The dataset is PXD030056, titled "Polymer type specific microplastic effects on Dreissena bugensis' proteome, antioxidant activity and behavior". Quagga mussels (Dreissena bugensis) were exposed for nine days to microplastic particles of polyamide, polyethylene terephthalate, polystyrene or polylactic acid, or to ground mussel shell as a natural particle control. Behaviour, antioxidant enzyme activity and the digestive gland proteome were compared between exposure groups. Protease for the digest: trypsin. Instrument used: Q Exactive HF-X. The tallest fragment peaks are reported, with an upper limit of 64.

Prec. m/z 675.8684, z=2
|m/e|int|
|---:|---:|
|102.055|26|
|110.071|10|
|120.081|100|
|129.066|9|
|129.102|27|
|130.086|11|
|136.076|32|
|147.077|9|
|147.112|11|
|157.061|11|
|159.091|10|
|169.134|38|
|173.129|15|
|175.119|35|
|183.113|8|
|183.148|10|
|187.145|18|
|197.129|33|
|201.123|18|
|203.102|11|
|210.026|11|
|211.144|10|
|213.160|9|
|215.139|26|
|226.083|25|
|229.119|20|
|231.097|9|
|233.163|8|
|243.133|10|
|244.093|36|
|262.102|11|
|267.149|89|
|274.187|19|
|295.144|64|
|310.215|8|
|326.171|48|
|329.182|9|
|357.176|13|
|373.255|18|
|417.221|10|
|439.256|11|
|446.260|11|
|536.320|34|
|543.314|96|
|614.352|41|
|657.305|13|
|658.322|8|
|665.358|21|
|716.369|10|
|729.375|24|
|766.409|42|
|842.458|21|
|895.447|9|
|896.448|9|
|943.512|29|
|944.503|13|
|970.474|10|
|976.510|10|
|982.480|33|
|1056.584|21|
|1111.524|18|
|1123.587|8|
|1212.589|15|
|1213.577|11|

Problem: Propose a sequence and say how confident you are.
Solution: FFLTLDAPPTTK
Conf.: 0.99
Next best: none found

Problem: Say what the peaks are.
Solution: y1 at 147.11, y4 at 446.26, y5 at 543.31, y6 at 614.35, y7 at 729.38, y8 at 842.46, y9 at 943.51, y10 at 1056.58, b2 at 295.14, y1-H2O at 129.10, y1-NH3 at 130.09, a2 at 267.15, F immonium at 120.08

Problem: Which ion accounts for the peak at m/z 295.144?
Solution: m/z 295.144 is assigned as b2, that is, the first 2 residues (FF), charge 1+.